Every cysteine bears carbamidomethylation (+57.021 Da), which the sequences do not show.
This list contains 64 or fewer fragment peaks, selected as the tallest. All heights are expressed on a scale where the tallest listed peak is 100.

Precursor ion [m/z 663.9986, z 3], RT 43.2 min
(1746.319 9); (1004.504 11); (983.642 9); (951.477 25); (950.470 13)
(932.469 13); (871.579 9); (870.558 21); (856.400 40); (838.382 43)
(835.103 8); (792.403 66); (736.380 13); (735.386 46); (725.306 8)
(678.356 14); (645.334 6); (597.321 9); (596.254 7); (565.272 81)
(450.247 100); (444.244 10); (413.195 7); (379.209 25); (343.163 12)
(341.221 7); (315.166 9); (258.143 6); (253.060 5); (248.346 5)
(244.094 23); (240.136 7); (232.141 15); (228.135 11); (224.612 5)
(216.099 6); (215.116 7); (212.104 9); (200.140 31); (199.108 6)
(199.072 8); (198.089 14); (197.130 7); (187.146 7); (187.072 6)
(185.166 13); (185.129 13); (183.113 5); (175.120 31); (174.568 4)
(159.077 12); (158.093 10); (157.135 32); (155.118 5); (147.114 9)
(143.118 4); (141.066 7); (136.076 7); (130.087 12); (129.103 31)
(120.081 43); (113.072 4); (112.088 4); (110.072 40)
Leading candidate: IAFHQDGSLAGTGGLDAFGR
Estimated confidence: 99%
Molecular formula: C87H132N26O28
Precursor neutral mass: 1988.974 Da
Order not shown by the fragments: I1-A2, F3-Q5, D6-S8, L9-A10, G11-T12
Annotated peaks: {"450.247": "y4", "565.272": "y5", "792.403": "y8", "735.386": "y7", "120.081": "imm F", "838.382": "b8-H2O", "110.072": "imm H", "856.400": "b8", "157.135": "a2", "175.120": "y1", "379.209": "y3", "951.477": "b9-H2O", "244.094": "int. QD", "232.141": "y2", "678.356": "y6", "198.089": "int. GTG-H2O", "950.470": "y10", "185.129": "b2", "932.469": "y10-H2O", "159.077": "int. GT", "343.163": "int. GGLD", "228.135": "int. GGL", "158.093": "y1-NH3", "597.321": "b5", "240.136": "int. GSL-H2O", "141.066": "int. GT-H2O", "215.116": "y2-NH3", "413.195": "int. FHQ", "187.072": "int. DA", "258.143": "int. GSL", "216.099": "int. GTG", "112.088": "imm R-NH3"}

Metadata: The sample comes from Homo sapiens. Fragment ions were generated by HCD.